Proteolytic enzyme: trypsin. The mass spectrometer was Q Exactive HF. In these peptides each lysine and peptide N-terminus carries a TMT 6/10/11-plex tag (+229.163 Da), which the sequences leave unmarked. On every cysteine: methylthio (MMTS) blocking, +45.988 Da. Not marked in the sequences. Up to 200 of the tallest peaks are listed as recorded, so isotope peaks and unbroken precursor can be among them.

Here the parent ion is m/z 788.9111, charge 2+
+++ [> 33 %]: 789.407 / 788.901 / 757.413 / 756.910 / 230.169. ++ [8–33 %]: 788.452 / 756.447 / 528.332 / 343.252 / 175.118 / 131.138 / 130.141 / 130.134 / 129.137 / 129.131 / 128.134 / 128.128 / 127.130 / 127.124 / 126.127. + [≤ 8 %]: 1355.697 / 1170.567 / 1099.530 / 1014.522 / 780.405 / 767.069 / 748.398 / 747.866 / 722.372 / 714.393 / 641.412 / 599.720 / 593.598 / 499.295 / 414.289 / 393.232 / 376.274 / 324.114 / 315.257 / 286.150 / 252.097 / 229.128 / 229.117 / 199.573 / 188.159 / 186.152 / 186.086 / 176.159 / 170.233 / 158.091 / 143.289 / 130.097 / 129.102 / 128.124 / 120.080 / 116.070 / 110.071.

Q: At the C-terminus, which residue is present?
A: Arginine (R).

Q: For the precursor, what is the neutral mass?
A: In daltons, 1575.808, from (m/z − 1.00728) × 2.

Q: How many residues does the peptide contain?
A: 11 residues in total.

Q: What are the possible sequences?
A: LANIDEEM(+15.99)LQR
Confidence in the match: 0.99

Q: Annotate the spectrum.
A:
* 126.127 = reporter
* 127.124 = reporter
* 127.130 = reporter
* 128.124 = reporter
* 128.128 = reporter
* 128.134 = reporter
* 129.131 = reporter
* 129.137 = reporter
* 130.134 = reporter
* 130.141 = reporter
* 131.138 = reporter
* 158.091 = y1-NH3
* 175.118 = y1
* 230.169 = intact tag
* 286.150 = y2-NH3
* 315.257 = a1
* 343.252 = b1
* 414.289 = b2
* 499.295 = y4-CH4SO
* 528.332 = b3
* 641.412 = b4
* 756.447 = b5
* 756.910 = prec-CH4SO²⁺
* 757.413 = prec-CH4SO²⁺ iso1
* 1014.522 = b7
* 1099.530 = y9-CH4SO
* 1170.567 = y10-CH4SO

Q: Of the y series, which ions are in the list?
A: y1.

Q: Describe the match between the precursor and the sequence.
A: The calculated m/z equals 788.9138; accordingly, the error equals -3.4 ppm.